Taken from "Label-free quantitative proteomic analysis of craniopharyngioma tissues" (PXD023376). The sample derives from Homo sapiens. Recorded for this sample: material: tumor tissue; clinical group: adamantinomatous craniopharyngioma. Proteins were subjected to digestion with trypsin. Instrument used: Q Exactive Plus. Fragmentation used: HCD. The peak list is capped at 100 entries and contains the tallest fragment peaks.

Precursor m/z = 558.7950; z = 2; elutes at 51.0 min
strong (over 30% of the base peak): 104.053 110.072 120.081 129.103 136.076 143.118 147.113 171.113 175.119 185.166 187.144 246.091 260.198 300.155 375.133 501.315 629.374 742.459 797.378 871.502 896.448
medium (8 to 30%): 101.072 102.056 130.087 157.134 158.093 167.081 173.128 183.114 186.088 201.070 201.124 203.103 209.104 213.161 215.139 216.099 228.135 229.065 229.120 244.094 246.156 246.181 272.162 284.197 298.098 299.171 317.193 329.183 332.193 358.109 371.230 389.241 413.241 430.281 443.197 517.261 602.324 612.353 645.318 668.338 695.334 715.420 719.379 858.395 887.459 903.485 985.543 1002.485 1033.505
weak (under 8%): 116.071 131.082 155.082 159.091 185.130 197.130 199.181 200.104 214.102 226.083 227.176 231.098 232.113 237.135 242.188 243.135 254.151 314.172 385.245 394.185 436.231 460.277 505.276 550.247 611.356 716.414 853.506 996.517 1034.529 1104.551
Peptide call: MNEIQAIAAR 0.99
Mods: none
Formula: C46H81N15O15S
Mass error: -0.3 ppm
Matched intensity: 32%
Observed mass: 1115.575 Da
Residues the ladder does not order: none
Explained peaks:
* 175.119 = y1
* 246.156 = y2
* 317.193 = y3
* 430.281 = y4
* 501.315 = y5
* 629.374 = y6
* 742.459 = y7
* 871.502 = y8
* 985.543 = y9
* 246.091 = b2
* 375.133 = b3
* 158.093 = y1-17
* 612.353 = y6-17
* 229.065 = b2-17
* 358.109 = b3-17
* 101.072 = imm. Q
* 102.056 = imm. E
* 104.053 = imm. M